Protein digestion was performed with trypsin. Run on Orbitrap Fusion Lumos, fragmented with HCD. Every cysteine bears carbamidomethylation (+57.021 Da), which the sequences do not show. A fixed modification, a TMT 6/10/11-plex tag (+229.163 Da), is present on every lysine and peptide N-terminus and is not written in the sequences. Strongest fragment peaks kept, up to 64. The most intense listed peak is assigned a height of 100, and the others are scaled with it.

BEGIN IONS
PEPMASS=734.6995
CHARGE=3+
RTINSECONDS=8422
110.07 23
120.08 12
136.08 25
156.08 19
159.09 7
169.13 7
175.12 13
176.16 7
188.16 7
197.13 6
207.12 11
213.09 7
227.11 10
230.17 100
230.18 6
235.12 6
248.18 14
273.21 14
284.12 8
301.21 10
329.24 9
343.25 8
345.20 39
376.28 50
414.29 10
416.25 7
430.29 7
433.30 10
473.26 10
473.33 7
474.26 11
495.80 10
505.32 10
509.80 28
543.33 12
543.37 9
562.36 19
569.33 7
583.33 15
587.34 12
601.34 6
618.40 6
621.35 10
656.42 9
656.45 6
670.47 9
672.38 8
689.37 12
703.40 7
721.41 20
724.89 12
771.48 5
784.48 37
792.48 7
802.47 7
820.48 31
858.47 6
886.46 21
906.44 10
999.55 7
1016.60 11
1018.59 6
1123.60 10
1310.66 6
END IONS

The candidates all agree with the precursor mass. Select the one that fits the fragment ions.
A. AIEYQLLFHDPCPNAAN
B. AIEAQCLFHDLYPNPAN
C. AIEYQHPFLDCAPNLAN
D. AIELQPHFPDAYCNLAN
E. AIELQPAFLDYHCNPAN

Selected: D, AIELQPHFPDAYCNLAN. Counting the matched b and y ions gives 3 for A, 3 for B, 3 for C, 10 for D and 5 for E.

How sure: high
Ion assignments:
230.17,whole tag
784.48,b5
509.80,b7^2
136.08,immonium Y
110.07,immonium H
583.33,b8^2
273.21,a1
120.08,immonium F
543.33,b3
724.89,b11^2
689.37,b10^2
414.29,b2
301.21,b1
656.42,b4
284.12,int(PDA)
1018.59,b7